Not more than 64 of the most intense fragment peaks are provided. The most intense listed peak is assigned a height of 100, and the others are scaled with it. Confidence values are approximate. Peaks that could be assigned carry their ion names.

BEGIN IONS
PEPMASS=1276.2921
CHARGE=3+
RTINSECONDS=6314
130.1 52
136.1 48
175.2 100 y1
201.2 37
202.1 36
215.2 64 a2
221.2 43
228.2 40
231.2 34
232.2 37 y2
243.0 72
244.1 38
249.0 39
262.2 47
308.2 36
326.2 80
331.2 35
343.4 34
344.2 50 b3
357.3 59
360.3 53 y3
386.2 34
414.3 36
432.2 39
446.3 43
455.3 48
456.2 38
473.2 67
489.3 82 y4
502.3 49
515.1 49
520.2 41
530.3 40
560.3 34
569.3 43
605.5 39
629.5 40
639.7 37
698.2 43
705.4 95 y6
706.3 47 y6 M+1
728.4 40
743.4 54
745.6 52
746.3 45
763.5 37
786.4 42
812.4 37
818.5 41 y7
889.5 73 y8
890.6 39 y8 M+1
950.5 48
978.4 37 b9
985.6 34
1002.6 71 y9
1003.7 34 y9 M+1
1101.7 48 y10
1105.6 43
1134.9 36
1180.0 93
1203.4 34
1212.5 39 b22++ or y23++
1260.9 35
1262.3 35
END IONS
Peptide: ELTFNSAQSPTEVEQQFTDALSSGTGVLALTDEKGR (probable)
PTMs: none | Elemental formula: C163H260N44O62 | Mass error: -0.0 ppm | Backbone bonds with an ion: 11 of 35 | Order not fixed by the main ion series: E1-T3, F4-S9, P10-G26, T31-D32

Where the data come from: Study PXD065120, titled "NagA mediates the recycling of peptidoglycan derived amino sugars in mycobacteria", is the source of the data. The biological material was derived from Mycolicibacterium smegmatis. The peptides come from proteins digested with trypsin. Instrument = Orbitrap Fusion. The fragment scans are low resolution (about ±0.5 m/z).